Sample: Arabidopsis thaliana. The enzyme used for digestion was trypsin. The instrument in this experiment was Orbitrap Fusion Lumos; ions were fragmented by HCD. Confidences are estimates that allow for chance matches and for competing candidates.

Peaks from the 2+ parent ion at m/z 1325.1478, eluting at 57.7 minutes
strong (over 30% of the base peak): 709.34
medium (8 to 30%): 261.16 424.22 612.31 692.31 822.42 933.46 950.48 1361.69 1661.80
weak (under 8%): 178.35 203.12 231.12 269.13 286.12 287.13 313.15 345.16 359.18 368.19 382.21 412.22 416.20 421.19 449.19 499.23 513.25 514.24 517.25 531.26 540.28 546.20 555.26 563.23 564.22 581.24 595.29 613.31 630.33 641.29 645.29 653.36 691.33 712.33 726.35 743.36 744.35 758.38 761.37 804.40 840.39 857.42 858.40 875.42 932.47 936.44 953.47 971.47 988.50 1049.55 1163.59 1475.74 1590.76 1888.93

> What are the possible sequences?
MVNATLMNIADNPTNVQLPGMYNK (99%)

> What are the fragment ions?
a2 at 203.12, b2 at 231.12, y2 at 261.16, int(NAT-H2O) at 269.13, int(PGM) at 286.12, int(NAT) at 287.13, int(NPT) at 313.15, b3 at 345.16, int(LMN) at 359.18, int(PTNV) at 412.22, b4 at 416.20, y3 at 424.22, int(PGMY) at 449.19, b5-H2O at 499.23, b5 at 517.25, int(PTNVQ) at 540.28, y4 at 555.26, int(PGMYN) at 563.23, b6-NH3 at 613.31, b6 at 630.33, int(PTNVQL) at 653.36, y6-NH3 at 692.31, y6 at 709.34, b7-H2O at 743.36, b7 at 761.37, y7 at 822.42, b8 at 875.42, y8-NH3 at 933.46, y8 at 950.48, b9-NH3 at 971.47, b9 at 988.50, y9 at 1049.55, y10 at 1163.59, y12 at 1361.69, y13 at 1475.74, y14 at 1590.76, y15 at 1661.80, y17 at 1888.93